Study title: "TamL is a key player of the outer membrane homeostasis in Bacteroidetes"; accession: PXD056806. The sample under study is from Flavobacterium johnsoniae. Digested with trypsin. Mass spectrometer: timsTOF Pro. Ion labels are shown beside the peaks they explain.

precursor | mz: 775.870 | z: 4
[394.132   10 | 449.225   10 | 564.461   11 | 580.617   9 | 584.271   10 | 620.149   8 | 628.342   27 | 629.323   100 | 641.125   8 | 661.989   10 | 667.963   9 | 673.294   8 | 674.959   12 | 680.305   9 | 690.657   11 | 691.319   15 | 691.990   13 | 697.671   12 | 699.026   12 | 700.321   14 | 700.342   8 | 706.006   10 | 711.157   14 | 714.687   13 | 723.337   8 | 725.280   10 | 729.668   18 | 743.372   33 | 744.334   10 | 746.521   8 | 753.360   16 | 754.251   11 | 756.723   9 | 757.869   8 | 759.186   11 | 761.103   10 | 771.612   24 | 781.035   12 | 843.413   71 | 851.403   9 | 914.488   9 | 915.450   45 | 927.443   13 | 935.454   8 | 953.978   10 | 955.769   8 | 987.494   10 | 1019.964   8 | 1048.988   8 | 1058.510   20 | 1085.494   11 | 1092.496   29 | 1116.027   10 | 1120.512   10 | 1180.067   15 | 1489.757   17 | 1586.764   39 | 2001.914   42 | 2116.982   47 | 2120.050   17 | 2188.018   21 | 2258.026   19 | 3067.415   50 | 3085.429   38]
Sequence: unassigned